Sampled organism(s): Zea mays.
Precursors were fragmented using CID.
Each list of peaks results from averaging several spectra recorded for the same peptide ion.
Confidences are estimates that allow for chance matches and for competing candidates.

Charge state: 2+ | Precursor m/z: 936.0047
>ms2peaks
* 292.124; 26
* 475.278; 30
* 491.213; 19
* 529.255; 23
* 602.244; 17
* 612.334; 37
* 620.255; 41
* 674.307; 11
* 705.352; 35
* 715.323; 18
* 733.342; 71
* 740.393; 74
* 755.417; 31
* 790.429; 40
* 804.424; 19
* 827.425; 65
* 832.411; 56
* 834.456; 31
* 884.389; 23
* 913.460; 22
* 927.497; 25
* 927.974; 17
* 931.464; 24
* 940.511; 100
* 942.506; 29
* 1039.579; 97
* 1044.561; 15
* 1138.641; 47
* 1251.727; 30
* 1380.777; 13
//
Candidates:
#1 GFSAQELVVLSGAHTIGGK: 99%
Modified residues: none | Chemical formula: C83H135N23O26 | Theoretical neutral mass: 1869.9949 Da | Intensity explained: 85% | Bonds covered: 10 of 18 | Residues the ladder does not order: G1-S3, A4-Q5, G12-A13, T15-K19
Marked peaks:
mz,ion
292.124,b3
475.278,y5
491.213,b5
602.244,b6-H2O
612.334,y6
620.255,b6
705.352,a7
715.323,b7-H2O
733.342,b7
740.393,y8
790.429,y16^2
804.424,a8
827.425,y9
832.411,b8
913.460,b9-H2O
927.497,precursor-NH3^2
931.464,b9
940.511,y10
1039.579,y11
1044.561,b10
1138.641,y12
1251.727,y13
1380.777,y14